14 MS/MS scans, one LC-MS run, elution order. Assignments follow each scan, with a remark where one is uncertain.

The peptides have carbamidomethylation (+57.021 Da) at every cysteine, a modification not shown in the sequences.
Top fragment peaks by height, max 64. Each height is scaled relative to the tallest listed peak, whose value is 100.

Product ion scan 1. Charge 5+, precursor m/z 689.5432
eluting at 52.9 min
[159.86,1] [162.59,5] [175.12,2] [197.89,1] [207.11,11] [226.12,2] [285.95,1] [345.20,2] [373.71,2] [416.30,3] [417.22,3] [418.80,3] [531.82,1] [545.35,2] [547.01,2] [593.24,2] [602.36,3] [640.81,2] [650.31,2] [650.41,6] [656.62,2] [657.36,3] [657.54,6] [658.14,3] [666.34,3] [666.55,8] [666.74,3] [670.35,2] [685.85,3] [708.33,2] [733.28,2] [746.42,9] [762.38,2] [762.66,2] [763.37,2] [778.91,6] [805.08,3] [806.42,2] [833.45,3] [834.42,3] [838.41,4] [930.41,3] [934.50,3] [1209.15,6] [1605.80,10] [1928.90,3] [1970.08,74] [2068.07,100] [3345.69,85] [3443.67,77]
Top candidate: SFM[Oxidation]ERPPS[Phospho]PDRPSLPLRPQPQTSGSGEIKR
Posterior probability: 0.45
Lower-ranked matches: S[Phospho]FM[Oxidation]ERPPSPDRPSLPLRPQPQTSGSGEIKR, 0.30; SFM[Oxidation]ERPPSPDRPS[Phospho]LPLRPQPQTSGSGEIKR, 0.10
Fragment annotation for the first candidate:
mz,ion
175.12,y1
416.30,y3
602.36,y5
345.20,y6 2+
746.42,y7
373.71,y7 2+
833.45,y8
417.22,y8 2+
934.50,y9
930.41,b8-H3PO4
207.11,a2
3443.67,parent

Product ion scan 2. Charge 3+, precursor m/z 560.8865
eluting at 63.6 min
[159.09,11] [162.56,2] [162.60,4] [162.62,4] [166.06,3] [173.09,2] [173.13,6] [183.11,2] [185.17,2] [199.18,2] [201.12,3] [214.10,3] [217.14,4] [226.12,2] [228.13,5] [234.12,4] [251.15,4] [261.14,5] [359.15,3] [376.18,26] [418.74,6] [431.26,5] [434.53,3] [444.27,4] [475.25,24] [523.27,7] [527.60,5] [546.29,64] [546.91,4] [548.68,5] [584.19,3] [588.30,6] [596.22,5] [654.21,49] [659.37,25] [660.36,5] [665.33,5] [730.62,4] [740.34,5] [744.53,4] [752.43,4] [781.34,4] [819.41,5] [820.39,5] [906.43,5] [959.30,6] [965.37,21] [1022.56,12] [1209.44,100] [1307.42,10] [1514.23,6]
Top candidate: IHYHDDS[Phospho]DEDLLE
Posterior probability: 0.90
Lower-ranked matches: none
Formula: C68H98N17O31P; Mass error: +1.5 ppm
Fragment annotation:
mz,ion
261.14,y2
251.15,b2
1307.42,b10
654.21,b10 2+
965.37,b8-H3PO4
1209.44,b10-H3PO4

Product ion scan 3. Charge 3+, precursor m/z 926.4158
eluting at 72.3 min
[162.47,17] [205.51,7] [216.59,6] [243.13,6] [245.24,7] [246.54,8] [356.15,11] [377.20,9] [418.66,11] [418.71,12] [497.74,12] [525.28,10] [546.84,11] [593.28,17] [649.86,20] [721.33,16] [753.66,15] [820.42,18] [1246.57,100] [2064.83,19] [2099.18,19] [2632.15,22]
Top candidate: HKEVEEELLES[Phospho]QPEEAVQSEETK
Posterior probability: 0.90
Lower-ranked matches: none
Formula: C113H182N29O50P; Mass error: -2.6 ppm
Fragment annotation:
mz,ion
377.20,y3
593.28,y5
721.33,y6
820.42,y7
1246.57,y11
497.74,b8 2+
243.13,int(EL)
356.15,int(PEE)

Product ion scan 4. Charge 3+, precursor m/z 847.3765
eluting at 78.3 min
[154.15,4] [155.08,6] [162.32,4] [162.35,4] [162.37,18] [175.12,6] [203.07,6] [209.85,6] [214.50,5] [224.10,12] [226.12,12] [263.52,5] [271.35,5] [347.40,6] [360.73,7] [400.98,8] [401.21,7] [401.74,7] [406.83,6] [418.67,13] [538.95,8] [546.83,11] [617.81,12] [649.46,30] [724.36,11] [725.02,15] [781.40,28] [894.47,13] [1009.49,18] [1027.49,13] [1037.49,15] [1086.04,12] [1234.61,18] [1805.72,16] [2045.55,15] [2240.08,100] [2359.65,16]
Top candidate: SDS[Phospho]PGGSFTFDKPQDLGVSHPER
Posterior probability: 0.85
Lower-ranked matches: none
Formula: C106H159N30O41P; Mass error: +2.4 ppm
Fragment annotation:
mz,ion
175.12,y1
401.21,y3
724.36,y6
781.40,y7
894.47,y8
1009.49,y9
1234.61,y11
617.81,y11 2+
1037.49,y19 2+
1086.04,y20 2+
203.07,b2
2240.08,y21-H3PO4
155.08,int(PG)
226.12,int(PQ)

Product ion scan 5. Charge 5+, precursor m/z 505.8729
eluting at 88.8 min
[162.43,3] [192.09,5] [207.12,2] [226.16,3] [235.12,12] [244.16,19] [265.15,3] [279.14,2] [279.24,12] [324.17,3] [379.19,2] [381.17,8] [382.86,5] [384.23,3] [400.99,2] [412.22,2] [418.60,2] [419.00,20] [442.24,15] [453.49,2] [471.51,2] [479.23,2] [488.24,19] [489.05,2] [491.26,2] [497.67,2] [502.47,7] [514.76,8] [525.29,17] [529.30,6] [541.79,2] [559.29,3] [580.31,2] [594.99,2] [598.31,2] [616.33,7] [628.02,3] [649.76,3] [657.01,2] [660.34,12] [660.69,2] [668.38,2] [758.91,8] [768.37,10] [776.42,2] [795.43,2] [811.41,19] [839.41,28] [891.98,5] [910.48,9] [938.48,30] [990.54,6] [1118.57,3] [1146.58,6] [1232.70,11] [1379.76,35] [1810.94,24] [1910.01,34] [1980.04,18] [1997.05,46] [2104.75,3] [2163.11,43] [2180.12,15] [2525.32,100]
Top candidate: RRPDENAVAHFFRTIVSPSTPK
Posterior probability: 0.99
Lower-ranked matches: none
Formula: C112H177N35O32; Mass error: -0.7 ppm
Fragment annotation:
mz,ion
244.16,y2
529.30,y5
265.15,y5 2+
616.33,y6
1232.70,y11
1379.76,y12
758.91,y13 2+
525.29,b4
768.37,b6
839.41,b7
938.48,b8
1146.58,b10
382.86,b10 3+
1810.94,b15
1910.01,b16
1997.05,b17
226.16,y2-H2O
598.31,y6-H2O
2163.11,b19-H2O
811.41,a7
910.48,a8
502.47,parent-NH3 5+
2525.32,parent

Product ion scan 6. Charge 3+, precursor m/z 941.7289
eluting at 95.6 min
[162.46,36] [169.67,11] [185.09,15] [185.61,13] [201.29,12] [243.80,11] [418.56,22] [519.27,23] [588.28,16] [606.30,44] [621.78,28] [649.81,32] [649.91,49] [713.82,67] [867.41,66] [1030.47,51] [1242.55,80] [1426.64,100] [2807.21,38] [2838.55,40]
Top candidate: ASSKNDLQS[Phospho]PCEPSPDYNFSGVMGR
Posterior probability: 0.55
Lower-ranked matches: AS[Phospho]SKNDLQSPCEPSPDYNFSGVMGR, 0.15; ASS[Phospho]KNDLQSPCEPSPDYNFSGVMGR, 0.15
Fragment annotation for the first candidate:
mz,ion
519.27,y5
606.30,y6
867.41,y8
1030.47,y9
1242.55,y11
621.78,y11 2+
1426.64,y13
713.82,y13 2+
588.28,y6-H2O
185.09,int(PS)

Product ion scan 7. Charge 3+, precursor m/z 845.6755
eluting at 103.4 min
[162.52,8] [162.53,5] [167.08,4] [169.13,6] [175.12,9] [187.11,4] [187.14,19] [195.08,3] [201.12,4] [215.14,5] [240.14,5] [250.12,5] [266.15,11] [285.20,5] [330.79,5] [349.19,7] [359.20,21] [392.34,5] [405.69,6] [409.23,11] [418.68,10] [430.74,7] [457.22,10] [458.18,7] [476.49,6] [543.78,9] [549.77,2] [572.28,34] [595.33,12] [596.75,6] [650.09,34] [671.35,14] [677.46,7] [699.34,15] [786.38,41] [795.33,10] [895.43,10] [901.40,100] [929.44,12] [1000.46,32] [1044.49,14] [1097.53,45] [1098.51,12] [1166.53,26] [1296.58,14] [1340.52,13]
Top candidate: RKS[Phospho]IDDSEMES[Phospho]PVDDVFYSR
Posterior probability: 0.95
Lower-ranked matches: none
Formula: C100H157N27O44P2S; Mass error: -1.1 ppm
Fragment annotation:
mz,ion
175.12,y1
572.28,y4
671.35,y5
786.38,y6
901.40,y7
1000.46,y8
1097.53,y9
285.20,b2
795.33,b6
1166.53,y10-H3PO4
349.19,b6-H3PO4 2+
457.22,b8-H3PO4 2+
1044.49,b9-H3PO4
1340.52,b11-H3PO4

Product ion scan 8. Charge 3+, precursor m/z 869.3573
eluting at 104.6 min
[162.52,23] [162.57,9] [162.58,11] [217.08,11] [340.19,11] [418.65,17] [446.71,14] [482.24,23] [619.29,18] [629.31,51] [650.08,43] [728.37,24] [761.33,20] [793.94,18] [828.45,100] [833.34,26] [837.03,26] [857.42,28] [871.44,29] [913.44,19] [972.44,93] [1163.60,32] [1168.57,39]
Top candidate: RKS[Phospho]IDDSEMES[Phospho]PVDEVFYSGR
Posterior probability: 0.45
Lower-ranked matches: RKSIDDS[Phospho]EMES[Phospho]PVDEVFYSGR, 0.45
Fragment annotation for the first candidate:
mz,ion
482.24,y4
629.31,y5
728.37,y6
857.42,y7
972.44,y8
1168.57,y10
619.29,y11-H3PO4 2+
913.44,b8-H3PO4
217.08,int(SE)

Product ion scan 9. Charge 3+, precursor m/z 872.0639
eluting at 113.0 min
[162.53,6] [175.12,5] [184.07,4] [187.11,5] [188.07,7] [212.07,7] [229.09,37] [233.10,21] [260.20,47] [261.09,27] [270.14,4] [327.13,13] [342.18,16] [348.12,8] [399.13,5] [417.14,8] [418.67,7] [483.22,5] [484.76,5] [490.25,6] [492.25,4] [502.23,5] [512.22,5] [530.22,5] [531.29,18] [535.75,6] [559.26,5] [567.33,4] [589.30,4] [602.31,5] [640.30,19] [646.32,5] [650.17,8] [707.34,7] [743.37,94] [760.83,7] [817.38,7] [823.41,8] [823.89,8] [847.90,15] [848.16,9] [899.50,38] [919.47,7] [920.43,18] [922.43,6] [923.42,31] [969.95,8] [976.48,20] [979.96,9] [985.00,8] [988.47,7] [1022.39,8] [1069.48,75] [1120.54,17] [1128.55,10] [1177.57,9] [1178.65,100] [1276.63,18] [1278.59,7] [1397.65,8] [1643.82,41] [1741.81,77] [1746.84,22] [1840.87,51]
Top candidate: MESSIQVSMETDPLS[Phospho]PGRDVDIK
Posterior probability: 0.90
Lower-ranked matches: none
Formula: C105H177N28O43PS2; Mass error: -0.2 ppm
Fragment annotation:
mz,ion
260.20,y2
899.50,y8
1276.63,y11
920.43,y16 2+
969.95,y17 2+
1177.57,y21 2+
261.09,b2
348.12,b3
484.76,y9-H3PO4 2+
1178.65,y11-H3PO4
985.00,y18-H3PO4 2+
1128.55,y21-H3PO4 2+
417.14,b4-H2O
530.22,b5-H2O
233.10,a2
187.11,int(VS)
640.30,int(PGRDVD)
Likely interfering peptide: NNITGPIAGHVGDGNFHCLIVLDPNDPDEVQR [z=4] - y1 175.12, b2 229.09, b3 342.18, y4 531.29, y5 646.32, y6 743.37

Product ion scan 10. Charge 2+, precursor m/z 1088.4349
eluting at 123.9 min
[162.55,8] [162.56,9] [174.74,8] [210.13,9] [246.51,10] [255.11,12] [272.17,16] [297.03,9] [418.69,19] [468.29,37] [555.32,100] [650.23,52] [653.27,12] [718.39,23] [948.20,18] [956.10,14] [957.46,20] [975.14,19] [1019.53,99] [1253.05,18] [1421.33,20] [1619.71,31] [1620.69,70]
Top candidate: NASWGS[Phospho]DDEDGPFYSPVPR
Posterior probability: 0.70
Lower-ranked matches: NAS[Phospho]WGSDDEDGPFYSPVPR, 0.20
Fragment annotation for the first candidate:
mz,ion
272.17,y2
468.29,y4
555.32,y5
718.39,y6
1019.53,y9
1619.71,y15-H3PO4
255.11,b3-H2O

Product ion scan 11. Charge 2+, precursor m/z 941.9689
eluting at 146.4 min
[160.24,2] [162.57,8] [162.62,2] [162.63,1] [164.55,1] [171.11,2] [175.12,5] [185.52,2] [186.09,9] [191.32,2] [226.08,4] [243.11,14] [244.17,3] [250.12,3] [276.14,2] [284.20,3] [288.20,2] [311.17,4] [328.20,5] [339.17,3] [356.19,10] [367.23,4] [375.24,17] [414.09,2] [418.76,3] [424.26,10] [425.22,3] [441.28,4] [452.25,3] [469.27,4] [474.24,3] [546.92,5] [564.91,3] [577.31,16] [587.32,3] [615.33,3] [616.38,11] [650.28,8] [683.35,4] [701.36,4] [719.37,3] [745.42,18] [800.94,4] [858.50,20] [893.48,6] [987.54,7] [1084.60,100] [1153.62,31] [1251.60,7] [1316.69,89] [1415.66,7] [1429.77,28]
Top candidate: GQGLLYS[Phospho]PELEQISLR
Posterior probability: 0.99
Lower-ranked matches: none
Formula: C80H132N21O29P; Mass error: -0.3 ppm
Fragment annotation:
mz,ion
175.12,y1
288.20,y2
375.24,y3
616.38,y5
745.42,y6
858.50,y7
987.54,y8
1084.60,y9
1251.60,y10
186.09,b2
243.11,b3
356.19,b4
469.27,b5
1153.62,y10-H3PO4
577.31,y10-H3PO4 2+
1316.69,y11-H3PO4
1429.77,y12-H3PO4
226.08,b3-NH3
339.17,b4-NH3
452.25,b5-NH3
701.36,b7-H3PO4
328.20,a4
441.28,a5
171.11,int(GL)
284.20,int(GLL)

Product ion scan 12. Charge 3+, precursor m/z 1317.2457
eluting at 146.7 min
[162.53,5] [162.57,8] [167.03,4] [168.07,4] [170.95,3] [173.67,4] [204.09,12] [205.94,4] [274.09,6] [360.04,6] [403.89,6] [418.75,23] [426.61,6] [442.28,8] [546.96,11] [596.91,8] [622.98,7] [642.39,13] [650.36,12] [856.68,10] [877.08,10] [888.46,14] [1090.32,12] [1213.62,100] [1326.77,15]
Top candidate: no confident match

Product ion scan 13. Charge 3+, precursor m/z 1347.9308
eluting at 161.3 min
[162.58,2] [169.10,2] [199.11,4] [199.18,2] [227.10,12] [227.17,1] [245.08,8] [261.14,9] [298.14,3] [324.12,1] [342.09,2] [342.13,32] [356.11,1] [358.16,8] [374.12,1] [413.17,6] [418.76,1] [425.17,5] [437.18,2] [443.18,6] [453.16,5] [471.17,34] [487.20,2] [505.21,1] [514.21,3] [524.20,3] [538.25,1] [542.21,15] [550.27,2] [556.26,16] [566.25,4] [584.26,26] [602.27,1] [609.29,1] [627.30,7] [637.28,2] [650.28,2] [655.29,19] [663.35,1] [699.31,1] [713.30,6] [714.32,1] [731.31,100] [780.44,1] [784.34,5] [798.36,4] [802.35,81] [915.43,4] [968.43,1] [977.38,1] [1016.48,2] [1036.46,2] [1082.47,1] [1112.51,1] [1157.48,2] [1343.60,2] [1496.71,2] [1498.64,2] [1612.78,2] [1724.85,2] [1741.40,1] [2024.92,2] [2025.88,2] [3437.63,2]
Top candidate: LLSFGYVEEENKSLDDDASSITS[Phospho]EQTSTIAPEDELE
Posterior probability: 0.20
Lower-ranked matches: LLSFGYVEEENKSLDDDASS[Phospho]ITSEQTSTIAPEDELE, 0.15; LLSFGYVEEENKSLDDDAS[Phospho]SITSEQTSTIAPEDELE, 0.15; LLSFGYVEEENKSLDDDASSITSEQTS[Phospho]TIAPEDELE, 0.15
Fragment annotation for the first candidate:
mz,ion
261.14,y2
505.21,y4
731.31,y6
802.35,y7
915.43,y8
1016.48,y9
227.17,b2
1724.85,b15
487.20,y4-H2O
713.30,y6-H2O
784.34,y7-H2O
663.35,b6-H2O
199.18,a2
169.10,int(AP)
199.11,int(PE-CO)
227.10,int(PE)
245.08,int(ED)
298.14,int(APE)
324.12,int(PED-H2O)
342.13,int(PED)
356.11,int(EDE-H2O)
358.16,int(VEE)
374.12,int(EDE)
413.17,int(APED)
471.17,int(PEDE)
584.26,int(PEDEL)

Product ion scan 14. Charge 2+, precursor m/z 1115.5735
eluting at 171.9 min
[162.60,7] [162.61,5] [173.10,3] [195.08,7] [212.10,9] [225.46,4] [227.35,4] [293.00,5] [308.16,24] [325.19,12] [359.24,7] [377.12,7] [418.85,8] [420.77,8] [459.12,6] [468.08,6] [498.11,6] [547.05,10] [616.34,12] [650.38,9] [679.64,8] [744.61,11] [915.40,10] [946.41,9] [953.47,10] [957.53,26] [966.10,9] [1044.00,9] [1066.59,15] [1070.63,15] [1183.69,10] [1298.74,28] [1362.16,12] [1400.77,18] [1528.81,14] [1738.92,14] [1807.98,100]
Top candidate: NPLPS[Phospho]IETDLLDLLAADAIR
Posterior probability: 0.85
Lower-ranked matches: none
Formula: C95H161N24O35P; Mass error: +1.4 ppm
Fragment annotation:
mz,ion
359.24,y3
616.34,y6
957.53,y9
1070.63,y10
1183.69,y11
1298.74,y12
1528.81,y14
953.47,y17 2+
212.10,b2
325.19,b3
1807.98,y17-H3PO4
195.08,b2-NH3
308.16,b3-NH3
915.40,b8-NH3
1066.59,parent-H3PO4 2+

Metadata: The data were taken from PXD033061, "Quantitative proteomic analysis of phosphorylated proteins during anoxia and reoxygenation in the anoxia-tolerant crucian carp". Sample: Carassius carassius. Sample details: material: brain; extract: phosphopeptides (TiO2 enrichment). Protein digestion was performed with trypsin. Measurements were performed with Q Exactive as the instrument.